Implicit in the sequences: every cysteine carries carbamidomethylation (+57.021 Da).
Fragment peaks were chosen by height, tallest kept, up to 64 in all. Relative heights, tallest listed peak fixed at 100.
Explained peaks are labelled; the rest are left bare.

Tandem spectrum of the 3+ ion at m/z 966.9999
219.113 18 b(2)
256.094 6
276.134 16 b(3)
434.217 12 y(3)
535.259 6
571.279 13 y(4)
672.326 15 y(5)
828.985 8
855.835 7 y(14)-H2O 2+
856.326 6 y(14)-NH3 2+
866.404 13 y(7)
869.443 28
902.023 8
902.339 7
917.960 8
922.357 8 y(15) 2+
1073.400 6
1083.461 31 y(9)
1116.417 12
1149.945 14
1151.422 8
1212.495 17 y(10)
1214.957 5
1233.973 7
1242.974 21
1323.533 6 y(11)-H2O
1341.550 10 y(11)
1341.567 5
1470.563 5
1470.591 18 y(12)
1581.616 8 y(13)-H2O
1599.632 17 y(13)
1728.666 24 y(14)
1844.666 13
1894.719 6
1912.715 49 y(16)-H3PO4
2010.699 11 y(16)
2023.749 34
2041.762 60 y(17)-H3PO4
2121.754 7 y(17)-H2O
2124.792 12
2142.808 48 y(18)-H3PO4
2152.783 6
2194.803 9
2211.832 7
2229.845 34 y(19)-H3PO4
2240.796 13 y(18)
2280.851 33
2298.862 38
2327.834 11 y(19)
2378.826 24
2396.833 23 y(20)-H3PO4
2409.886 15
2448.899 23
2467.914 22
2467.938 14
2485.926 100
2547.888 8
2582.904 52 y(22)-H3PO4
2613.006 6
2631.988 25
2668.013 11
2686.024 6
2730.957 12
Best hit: AFGES[Phospho]STES[Phospho]DEEEEEGCGHTHCVR
Assignment confidence: tentative
Alternatives: AFGESS[Phospho]TES[Phospho]DEEEEEGCGHTHCVR (speculative); AFGES[Phospho]S[Phospho]TESDEEEEEGCGHTHCVR (speculative); AFGES[Phospho]ST[Phospho]ESDEEEEEGCGHTHCVR (speculative)
The doubt is over which residue is modified.
Measured neutral mass: 2897.978 Da

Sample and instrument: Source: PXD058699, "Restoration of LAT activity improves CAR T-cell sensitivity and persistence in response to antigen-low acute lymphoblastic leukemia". Organism: Homo sapiens. Proteolytic enzyme: trypsin. Run on Q Exactive HF-X. Multiply charged fragments may be listed at their singly charged m/z, since the data were charge-deconvoluted.